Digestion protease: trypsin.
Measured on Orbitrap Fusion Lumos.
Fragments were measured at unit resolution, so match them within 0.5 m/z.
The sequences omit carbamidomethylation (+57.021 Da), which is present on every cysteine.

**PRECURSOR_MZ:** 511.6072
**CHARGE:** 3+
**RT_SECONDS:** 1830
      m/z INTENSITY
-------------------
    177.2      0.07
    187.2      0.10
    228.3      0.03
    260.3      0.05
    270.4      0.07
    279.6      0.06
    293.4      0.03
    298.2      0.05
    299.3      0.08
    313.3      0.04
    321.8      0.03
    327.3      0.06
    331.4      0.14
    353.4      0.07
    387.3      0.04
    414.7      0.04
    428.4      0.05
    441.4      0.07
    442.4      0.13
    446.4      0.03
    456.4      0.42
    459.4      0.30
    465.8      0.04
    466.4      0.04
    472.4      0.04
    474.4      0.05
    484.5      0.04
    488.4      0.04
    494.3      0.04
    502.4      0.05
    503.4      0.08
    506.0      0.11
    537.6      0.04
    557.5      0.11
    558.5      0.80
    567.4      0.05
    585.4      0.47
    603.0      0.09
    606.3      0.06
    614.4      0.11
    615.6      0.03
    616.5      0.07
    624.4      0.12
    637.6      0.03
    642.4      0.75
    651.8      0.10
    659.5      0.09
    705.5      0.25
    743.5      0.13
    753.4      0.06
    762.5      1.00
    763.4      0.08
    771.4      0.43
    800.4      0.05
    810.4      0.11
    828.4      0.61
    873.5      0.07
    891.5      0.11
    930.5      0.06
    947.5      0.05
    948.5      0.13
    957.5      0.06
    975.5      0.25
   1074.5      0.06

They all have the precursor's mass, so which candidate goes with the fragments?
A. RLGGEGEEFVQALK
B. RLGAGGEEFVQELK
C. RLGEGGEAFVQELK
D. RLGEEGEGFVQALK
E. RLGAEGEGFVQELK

(D)

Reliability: very high, 99%
Interpreted peaks: 260.3 y2 | 270.4 b2 | 299.3 a3 | 313.3 y3-H2O | 321.8 b6^2+ | 327.3 b3 | 331.4 y3 | 353.4 y6^2+ | 414.7 b8^2+ | 441.4 y4-H2O | 442.4 y4-NH3 | 446.4 y8^2+ | 456.4 b4 | 459.4 y4 | 488.4 b9^2+ | 506.0 parent-H2O^3+ | 558.5 y5 | 567.4 b5-H2O | 585.4 b5 | 614.4 a6 | 624.4 b6-H2O | 637.6 b12^2+ | 642.4 b6 | 705.5 y6 | 743.5 a7 | 753.4 b7-H2O | 762.5 y7 | 763.4 y7 M+1 | 771.4 b7 | 810.4 b8-H2O | 828.4 b8 | 873.5 y8-H2O | 891.5 y8 | 930.5 y9-H2O | 948.5 y9 | 957.5 b9-H2O | 975.5 b9 | 1074.5 b10